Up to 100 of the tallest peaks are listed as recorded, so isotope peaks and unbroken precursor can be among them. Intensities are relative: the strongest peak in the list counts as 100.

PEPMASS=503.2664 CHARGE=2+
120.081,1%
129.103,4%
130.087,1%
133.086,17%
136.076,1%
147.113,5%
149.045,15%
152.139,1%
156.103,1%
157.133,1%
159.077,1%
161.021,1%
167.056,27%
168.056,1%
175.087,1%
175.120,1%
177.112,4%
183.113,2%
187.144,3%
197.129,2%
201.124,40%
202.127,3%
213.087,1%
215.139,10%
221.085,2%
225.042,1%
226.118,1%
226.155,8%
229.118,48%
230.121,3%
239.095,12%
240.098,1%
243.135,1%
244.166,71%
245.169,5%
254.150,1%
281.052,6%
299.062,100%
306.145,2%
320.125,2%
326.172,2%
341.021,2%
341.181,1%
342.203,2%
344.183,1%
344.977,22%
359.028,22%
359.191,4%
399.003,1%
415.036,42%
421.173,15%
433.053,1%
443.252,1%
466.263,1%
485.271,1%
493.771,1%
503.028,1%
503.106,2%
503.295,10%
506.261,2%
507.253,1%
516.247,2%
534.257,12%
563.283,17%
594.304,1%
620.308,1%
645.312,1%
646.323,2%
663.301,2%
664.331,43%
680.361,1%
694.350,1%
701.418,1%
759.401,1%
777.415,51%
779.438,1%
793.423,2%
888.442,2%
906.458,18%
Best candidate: VEITGFDPK [99%]
Modifications: none; Chemical formula: C46H72N10O15; Theoretical neutral mass: 1004.5179 Da; Precursor error: +0.4 ppm; Bond coverage: 8 of 8; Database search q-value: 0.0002; Protein match: Structural maintenance of chromosomes protein (LOC113492451, A0A7E5VBM4); Residues: 18-26; Precursor neutral mass: 1004.518 Da; Residues the ladder does not order: none
Annotation:
y1	147.113
y2	244.166
y3	359.191
y4	506.261
y5	563.283
y6	664.331
y7	777.415
y8	906.458
b2	229.118
b3	342.203
b4	443.252
y1-18	129.103
y1-17	130.087
y2-18	226.155
y3-18	341.181
y6-18	646.323
y7-18	759.401
y8-18	888.442
a2	201.124
int(TG)	159.077
int(IT-28)	187.144
int(IT-18)	197.129
int(DP)	213.087
int(IT)	215.139
int(EI)	243.135
int(TGF)	306.145
int(GFD)	320.125
int(EIT-18)	326.172
int(EIT)	344.183
int(TGFD)	421.173
imm. F	120.081
a2 M+1	202.127
b2 M+1	230.121
y2 M+1	245.169

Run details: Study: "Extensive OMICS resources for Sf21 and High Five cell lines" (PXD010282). The study's record names Spodoptera frugiperda and Trichoplusia ni. The sample: strain: High Five; material: cells; extract: tryptic peptides, high pH reversed-phase prefractionated; method: MaxQuant Andromeda peak list, HCD FTMS. The sample was digested using trypsin. Where isotope peaks gave a fragment's charge, it was converted to its singly charged m/z.